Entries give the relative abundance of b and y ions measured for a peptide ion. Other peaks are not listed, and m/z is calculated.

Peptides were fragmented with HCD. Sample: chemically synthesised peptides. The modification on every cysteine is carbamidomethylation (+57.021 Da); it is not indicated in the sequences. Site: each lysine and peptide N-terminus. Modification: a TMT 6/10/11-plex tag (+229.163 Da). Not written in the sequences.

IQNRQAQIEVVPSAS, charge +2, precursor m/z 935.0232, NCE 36
177.0870 = 2 = y2
264.1190 = 3 = y3
343.2543 = 3 = b1
361.1718 = 22 = y4
460.2402 = 2 = y5
471.3128 = 2 = b2
534.8092 = 10 = b7²⁺
591.3513 = 8 = b8²⁺
655.8726 = 100 = b9²⁺
705.4067 = 54 = b10²⁺
741.4569 = 3 = b4
754.9410 = 25 = b11²⁺
846.9833 = 2 = b13²⁺
882.5019 = 1 = b14²⁺
1068.6112 = 1 = b7
1310.7378 = 7 = b9
1409.8063 = 3 = b10
1508.8746 = 3 = b11

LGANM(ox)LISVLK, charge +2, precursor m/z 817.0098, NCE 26
343.2543 = 64 = b1
376.2757 = 100 = y1
400.2757 = 14 = b2
471.3128 = 22 = b3
489.3598 = 63 = y2
585.3558 = 16 = b4
588.4282 = 11 = y3
675.4603 = 85 = y4
732.3912 = 20 = b5
788.5443 = 32 = y5
845.4752 = 24 = b6
901.6284 = 15 = y6
958.5593 = 53 = b7
1045.5913 = 15 = b8
1144.6598 = 35 = b9
1257.7438 = 55 = b10
1290.7653 = 45 = y10

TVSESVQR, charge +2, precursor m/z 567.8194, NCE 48
175.1190 = 100 = y1
303.1775 = 12 = y2
331.2179 = 51 = b1
402.2459 = 6 = y3
430.2863 = 38 = b2
489.2780 = 34 = y4
517.3184 = 35 = b3
646.3609 = 74 = b4
733.3929 = 57 = b5
804.4210 = 13 = y7
832.4614 = 4 = b6

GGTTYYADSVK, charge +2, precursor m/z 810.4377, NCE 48
287.1917 = 40 = b1
344.2131 = 45 = b2
376.2757 = 97 = y1
445.2608 = 75 = b3
475.3441 = 15 = y2
546.3085 = 100 = b4
562.3762 = 49 = y3
677.4031 = 11 = y4
709.3718 = 60 = b5
748.4402 = 9 = y5
872.4351 = 24 = b6
943.4723 = 7 = b7
1058.4993 = 30 = b8

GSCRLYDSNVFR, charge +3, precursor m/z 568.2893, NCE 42
175.1190 = 100 = y1
287.1917 = 8 = b1
322.1874 = 12 = y2
345.6814 = 31 = b4²⁺
374.2237 = 29 = b2
421.2558 = 5 = y3
483.7551 = 7 = b6²⁺
534.2543 = 16 = b3
535.2987 = 6 = y4
541.2686 = 79 = b7²⁺
584.7845 = 24 = b8²⁺
622.3307 = 92 = y5
641.8060 = 93 = b9²⁺
691.3402 = 9 = b10²⁺
737.3577 = 47 = y6
900.4210 = 36 = y7
1013.5051 = 20 = y8
1282.6047 = 5 = b9